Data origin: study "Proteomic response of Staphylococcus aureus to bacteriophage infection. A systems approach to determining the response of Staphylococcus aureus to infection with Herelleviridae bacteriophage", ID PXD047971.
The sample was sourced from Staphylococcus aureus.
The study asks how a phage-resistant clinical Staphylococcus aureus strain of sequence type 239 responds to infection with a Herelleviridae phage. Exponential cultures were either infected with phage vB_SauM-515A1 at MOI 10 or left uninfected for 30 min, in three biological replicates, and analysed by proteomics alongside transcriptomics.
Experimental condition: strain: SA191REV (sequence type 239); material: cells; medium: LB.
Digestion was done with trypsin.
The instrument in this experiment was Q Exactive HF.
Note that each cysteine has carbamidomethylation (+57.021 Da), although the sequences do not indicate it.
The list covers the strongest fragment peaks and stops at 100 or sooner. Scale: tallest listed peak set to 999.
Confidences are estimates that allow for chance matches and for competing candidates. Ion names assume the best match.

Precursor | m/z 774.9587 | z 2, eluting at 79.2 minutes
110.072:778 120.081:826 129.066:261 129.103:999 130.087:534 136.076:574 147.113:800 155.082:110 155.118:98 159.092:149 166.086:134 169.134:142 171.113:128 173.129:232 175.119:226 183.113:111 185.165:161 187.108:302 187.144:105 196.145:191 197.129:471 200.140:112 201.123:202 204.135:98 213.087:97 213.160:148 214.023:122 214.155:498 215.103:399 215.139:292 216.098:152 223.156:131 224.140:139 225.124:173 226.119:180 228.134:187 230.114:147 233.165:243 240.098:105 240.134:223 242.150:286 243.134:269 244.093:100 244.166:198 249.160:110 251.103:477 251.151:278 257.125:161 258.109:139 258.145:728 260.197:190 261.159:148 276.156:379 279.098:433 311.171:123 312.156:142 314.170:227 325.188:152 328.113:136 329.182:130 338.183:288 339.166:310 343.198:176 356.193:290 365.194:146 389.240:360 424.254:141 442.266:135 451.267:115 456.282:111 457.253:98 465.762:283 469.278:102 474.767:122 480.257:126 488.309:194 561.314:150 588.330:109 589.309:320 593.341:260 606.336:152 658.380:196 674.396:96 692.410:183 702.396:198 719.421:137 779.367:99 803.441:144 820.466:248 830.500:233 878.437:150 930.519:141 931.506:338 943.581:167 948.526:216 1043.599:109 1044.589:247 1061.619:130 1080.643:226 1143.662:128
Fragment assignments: y1+ at 147.113, y2+ at 276.156, y3+ at 389.240, y4+ at 488.309, y7+ at 830.500, y8+ at 943.581, y9+ at 1080.643, b2+ at 242.150, b3+ at 356.193, b4+ at 469.278, b5+ at 606.336, b6+ at 719.421, b7+ at 820.466, b8+ at 948.526, b8++ at 474.767, b9+ at 1061.619, y1-H2O+ at 129.103, y1-NH3+ at 130.087, y2-H2O+ at 258.145, b2-H2O+ at 224.140, b2-NH3+ at 225.124, b3-H2O+ at 338.183, b3-NH3+ at 339.166, b4-H2O+ at 451.267, b5-H2O+ at 588.330, b5-NH3+ at 589.309, b6-NH3+ at 702.396, b7-NH3+ at 803.441, b8-H2O+ at 930.519, b8-NH3+ at 931.506, b8-H2O++ at 465.762, b9-H2O+ at 1043.599, b9-NH3+ at 1044.589, b10-NH3+ at 1143.662, a2+ at 214.155, int. IV-CO at 185.165, int. IT-CO at 187.144, int. IT-H2O at 197.129, int. IN-CO at 200.140, int. IV at 213.160, int. IT at 215.139, int. IH-CO at 223.156, int. IN at 228.134, int. TQ at 230.114, int. IE at 243.134, int. IH at 251.151, int. ITQ-H2O at 325.188, int. ITQ at 343.198, int. NIH at 365.194, int. TQIV at 442.266, int. ITQI at 456.282, int. HITQ at 480.257, immonium H at 110.072
Top candidate: QINIHITQIVIEK [99%]
PTMs: none; Calculated monoisotopic mass: 1547.9035 Da; Precursor error: -0.4 ppm; Explained intensity: 59%; Bonds covered: 11 of 12; Precursor neutral mass: 1547.903 Da; Stretches of unproven order: Q1-I2